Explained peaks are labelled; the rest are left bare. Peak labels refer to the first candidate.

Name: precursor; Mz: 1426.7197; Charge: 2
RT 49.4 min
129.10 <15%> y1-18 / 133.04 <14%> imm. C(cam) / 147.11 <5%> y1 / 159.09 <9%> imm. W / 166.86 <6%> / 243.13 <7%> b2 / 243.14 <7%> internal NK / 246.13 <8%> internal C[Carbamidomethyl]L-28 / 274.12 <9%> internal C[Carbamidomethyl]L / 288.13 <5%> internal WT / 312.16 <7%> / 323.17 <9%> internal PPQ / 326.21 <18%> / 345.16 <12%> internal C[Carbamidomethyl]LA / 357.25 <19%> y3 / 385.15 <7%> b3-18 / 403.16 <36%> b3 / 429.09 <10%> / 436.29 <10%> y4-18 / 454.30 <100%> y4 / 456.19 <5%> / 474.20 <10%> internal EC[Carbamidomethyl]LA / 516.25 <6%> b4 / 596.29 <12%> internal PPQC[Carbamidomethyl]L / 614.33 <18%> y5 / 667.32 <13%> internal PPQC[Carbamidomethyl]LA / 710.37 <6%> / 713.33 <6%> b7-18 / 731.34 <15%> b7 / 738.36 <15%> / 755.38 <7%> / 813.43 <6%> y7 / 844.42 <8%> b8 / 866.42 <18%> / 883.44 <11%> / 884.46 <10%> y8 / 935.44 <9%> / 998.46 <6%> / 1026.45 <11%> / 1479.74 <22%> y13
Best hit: LEC[Carbamidomethyl]LASGIWTNKPPQC[Carbamidomethyl]LAAQC[Carbamidomethyl]PPLK
Reliability: near certain, 99%
Modifications: carbamidomethylation on C3, carbamidomethylation on C16 and carbamidomethylation on C21
Calculated monoisotopic mass: 2851.4183 Da
Intensity explained: 76%
Cleavages seen: 12 of 24
Protein: P-selectin (SELP, P16109)
Location: 242-266
Measured neutral mass: 2851.425 Da
Order not fixed by the main ion series: L1-E2, A5-G7, W9-K12, P13-L17, A19-Q20, P23-L24

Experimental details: Derived from Homo sapiens. Experimental condition: clinical group: histologically normal; time: adult; material: platelets; extract: SDS-PAGE gel protein fractionation; method: gel fractionation, LTQ Orbitrap Velos; fraction: 36. Peptides were produced with trypsin as the protease. The spectra were recorded with HCD fragmentation.